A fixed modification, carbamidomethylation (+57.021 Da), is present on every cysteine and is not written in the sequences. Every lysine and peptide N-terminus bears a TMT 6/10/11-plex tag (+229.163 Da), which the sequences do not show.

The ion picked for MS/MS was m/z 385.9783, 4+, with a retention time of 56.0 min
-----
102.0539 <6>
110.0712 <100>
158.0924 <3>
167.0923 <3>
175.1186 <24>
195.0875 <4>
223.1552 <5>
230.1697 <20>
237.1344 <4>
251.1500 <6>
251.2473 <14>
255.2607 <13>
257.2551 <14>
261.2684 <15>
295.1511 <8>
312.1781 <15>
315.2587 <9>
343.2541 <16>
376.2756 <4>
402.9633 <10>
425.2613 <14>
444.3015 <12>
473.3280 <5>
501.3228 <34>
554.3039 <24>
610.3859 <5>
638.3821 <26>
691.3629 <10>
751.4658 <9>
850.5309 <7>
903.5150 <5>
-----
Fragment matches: 102.0539 is immonium E, 110.0712 is immonium H, 158.0924 is y(1)-NH3, 167.0923 is GH-CO internal, 175.1186 is y(1), 195.0875 is GH internal, 223.1552 is HL-CO internal, 230.1697 is tag ion, 237.1344 is VH internal, 251.1500 is HL internal, 295.1511 is y(2)-NH3, 312.1781 is y(2), 315.2587 is a(1), 343.2541 is b(1), 425.2613 is y(3), 444.3015 is b(2), 473.3280 is a(3), 501.3228 is b(3), 554.3039 is y(4), 610.3859 is a(4), 638.3821 is b(4), 691.3629 is y(5), 751.4658 is b(5), 850.5309 is b(6), 903.5150 is y(7)
Peptide matches: {"ITGHLVHELHR": 0.99}
Chemical formula: C66[13C]4H114N21[15N]O17 | Monoisotopic mass: 1539.8837 Da | Explained intensity: 84% | Backbone bonds with an ion: 10 of 10 | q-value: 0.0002 | From protein: Acetyl-CoA acyltransferase 2 (MGAL_10B026867, A0A8B6EIG3) | Residues the ladder does not order: none

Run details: Sample source (organism): Mytilus galloprovincialis. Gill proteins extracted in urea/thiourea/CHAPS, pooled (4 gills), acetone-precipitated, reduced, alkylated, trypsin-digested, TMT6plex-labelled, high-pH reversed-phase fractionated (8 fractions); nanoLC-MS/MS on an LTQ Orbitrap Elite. Proteolysis was carried out with trypsin. Analysis was carried out on LTQ Orbitrap Elite.